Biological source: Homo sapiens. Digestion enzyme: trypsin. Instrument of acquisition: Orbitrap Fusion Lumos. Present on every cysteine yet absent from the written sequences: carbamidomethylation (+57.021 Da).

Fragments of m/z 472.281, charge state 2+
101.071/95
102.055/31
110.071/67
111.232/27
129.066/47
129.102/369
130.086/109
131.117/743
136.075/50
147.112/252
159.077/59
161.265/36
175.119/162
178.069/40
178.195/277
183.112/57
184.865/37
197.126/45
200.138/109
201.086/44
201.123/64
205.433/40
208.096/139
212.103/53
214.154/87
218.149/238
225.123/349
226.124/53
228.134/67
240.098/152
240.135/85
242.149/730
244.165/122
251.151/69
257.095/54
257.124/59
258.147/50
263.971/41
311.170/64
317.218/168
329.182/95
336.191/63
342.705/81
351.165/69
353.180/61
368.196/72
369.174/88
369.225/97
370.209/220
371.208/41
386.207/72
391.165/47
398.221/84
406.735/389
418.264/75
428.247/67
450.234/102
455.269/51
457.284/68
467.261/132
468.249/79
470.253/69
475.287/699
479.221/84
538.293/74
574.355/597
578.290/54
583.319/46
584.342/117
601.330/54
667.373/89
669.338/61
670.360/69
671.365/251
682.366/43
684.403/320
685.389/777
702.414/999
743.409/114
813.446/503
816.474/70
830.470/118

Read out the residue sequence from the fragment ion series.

The neutral mass calculated from the precursor m/z 472.281 and charge 2+ is 942.547 Da.

y fragments, read from the C-terminus, starting with one water and one proton (19.018):
y1 147.112: +128.094 = K
y2 218.149: +71.037 = A
y3 317.218: +99.069 = V
y4 418.264: +101.046 = T
y5 475.287: +57.023 = G
y6 574.355: +99.068 = V
y7 702.414: +128.059 = Q
y8 830.470: +128.056 = Q
From the final y ion to the whole peptide (MH+): 113.08 = L/I

Start at 1.007 (a proton) and follow the b series from the N-terminus:
b2 242.149: +241.142 = a gap, perhaps L/I + Q
b3 370.209: +128.060 = Q

The spectrum is assigned to LQQVGTVAK, calculated mass 942.550 Da. Caveat: nothing in these steps tells L from I.

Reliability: very strong
Labelled peaks: 147.112 (y1) | 218.149 (y2) | 317.218 (y3) | 418.264 (y4) | 475.287 (y5) | 574.355 (y6) | 702.414 (y7) | 830.470 (y8) | 242.149 (b2) | 370.209 (b3) | 129.102 (y1-H2O) | 130.086 (y1-NH3) | 200.138 (y2-H2O) | 201.123 (y2-NH3) | 684.403 (y7-H2O) | 685.389 (y7-NH3) | 342.705 (y7-H2O(2+)) | 813.446 (y8-NH3) | 406.735 (y8-H2O(2+)) | 225.123 (b2-NH3) | 353.180 (b3-NH3) | 214.154 (a2) | 159.077 (int. GT) | 228.134 (int. QV) | 257.124 (int. QQ) | 329.182 (int. GTVA) | 101.071 (Q immonium) | 226.124 (b2-NH3+i)